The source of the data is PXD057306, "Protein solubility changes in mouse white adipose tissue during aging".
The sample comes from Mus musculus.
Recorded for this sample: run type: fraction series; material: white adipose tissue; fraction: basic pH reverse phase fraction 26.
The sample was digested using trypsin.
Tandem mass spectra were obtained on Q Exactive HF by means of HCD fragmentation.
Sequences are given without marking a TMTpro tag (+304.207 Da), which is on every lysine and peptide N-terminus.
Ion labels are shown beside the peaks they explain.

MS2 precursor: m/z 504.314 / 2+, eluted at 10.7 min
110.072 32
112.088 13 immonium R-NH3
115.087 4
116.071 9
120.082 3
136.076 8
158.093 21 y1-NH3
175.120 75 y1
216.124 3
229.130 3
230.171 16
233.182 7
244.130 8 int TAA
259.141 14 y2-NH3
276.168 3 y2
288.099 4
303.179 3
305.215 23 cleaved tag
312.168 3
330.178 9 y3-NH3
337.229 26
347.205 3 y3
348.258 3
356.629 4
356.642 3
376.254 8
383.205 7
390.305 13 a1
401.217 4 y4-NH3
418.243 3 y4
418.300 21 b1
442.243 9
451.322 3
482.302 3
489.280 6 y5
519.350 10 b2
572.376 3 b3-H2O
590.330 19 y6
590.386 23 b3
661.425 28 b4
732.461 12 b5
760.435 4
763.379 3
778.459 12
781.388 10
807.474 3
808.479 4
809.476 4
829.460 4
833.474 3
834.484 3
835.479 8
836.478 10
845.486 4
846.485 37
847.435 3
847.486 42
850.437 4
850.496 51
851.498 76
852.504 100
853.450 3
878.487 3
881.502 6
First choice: ITAAATR
Match confidence: near certain, 99%
Mods: only the fixed ones | Elemental formula: C37[13C]7H79N11[15N]2O13 | Monoisotopic mass: 1006.6096 Da | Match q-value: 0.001 | Organism: Mus musculus | Observed mass: 1006.613 Da